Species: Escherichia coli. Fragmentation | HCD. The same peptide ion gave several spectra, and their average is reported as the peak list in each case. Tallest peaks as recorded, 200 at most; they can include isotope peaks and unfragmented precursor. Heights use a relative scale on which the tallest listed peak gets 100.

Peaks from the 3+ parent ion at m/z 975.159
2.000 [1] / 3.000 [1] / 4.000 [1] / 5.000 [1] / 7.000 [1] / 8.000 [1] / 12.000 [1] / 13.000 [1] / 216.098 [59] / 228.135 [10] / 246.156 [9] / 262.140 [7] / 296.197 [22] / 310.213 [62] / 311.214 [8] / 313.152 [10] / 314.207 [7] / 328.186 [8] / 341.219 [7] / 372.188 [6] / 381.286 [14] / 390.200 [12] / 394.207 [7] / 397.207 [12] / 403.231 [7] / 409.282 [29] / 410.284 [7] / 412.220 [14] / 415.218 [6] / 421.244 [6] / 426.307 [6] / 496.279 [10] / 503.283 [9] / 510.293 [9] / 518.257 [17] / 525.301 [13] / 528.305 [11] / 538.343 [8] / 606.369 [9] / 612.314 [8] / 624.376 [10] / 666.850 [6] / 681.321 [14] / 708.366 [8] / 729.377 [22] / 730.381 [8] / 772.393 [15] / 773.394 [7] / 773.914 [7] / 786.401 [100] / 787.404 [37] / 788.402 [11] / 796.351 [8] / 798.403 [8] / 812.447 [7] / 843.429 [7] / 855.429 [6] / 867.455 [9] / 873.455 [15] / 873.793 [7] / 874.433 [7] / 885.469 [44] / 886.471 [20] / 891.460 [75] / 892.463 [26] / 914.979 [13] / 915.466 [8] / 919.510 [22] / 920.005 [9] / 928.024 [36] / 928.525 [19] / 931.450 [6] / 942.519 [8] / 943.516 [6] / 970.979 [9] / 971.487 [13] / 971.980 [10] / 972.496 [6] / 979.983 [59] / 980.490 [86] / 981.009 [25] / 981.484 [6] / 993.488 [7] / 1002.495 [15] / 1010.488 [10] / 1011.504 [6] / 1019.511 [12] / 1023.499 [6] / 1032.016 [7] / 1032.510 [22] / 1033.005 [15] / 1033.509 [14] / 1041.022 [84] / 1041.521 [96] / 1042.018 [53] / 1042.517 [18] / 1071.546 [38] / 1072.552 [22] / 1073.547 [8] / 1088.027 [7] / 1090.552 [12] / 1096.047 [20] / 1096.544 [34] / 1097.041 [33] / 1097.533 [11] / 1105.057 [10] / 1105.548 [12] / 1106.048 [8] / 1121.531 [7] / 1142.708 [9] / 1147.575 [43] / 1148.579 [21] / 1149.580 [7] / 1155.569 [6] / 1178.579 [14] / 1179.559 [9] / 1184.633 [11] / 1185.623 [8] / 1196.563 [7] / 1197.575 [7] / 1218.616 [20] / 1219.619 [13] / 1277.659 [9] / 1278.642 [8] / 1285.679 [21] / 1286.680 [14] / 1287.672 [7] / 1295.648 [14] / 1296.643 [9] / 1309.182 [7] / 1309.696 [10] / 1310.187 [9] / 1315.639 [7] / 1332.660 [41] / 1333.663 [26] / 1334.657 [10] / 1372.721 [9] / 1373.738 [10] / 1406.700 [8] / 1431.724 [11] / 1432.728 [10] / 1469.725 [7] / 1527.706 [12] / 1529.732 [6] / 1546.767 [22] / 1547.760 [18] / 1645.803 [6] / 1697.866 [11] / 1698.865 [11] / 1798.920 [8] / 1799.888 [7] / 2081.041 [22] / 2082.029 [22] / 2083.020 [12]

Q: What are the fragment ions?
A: y7 (786.401), int PVL (310.213), b2 (216.098), y8 (885.469), y9 (1071.546), y7 isotope (787.404), int PVLV (409.282), y9 isotope (1072.552), y6 (729.377), y11 (1285.679), y8 isotope (886.471), b4 (412.220), y11 isotope (1286.680), b5 (525.301), y3 (390.200), int GPEI (397.207), y10 (1184.633), y7 2nd isotope (788.402), y12 isotope (1373.738), b6 (624.376), b3 (313.152), y4 (503.283), y12 (1372.721), y8-H2O (867.455), b6-H2O (606.369), int PVL isotope (311.214), y10 isotope (1185.623), y9 2nd isotope (1073.547), y6 isotope (730.381), b4-H2O (394.207), int LVQ (341.219), int PVLV isotope (410.284), y13-NH3 (1469.725), y2 (262.140), y11 2nd isotope (1287.672), y3-H2O (372.188)

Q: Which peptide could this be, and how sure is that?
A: SQPVLVQPGQTGAM(+43.01)NSTLWVGPEIQDK
Match confidence: 99%
Also possible: -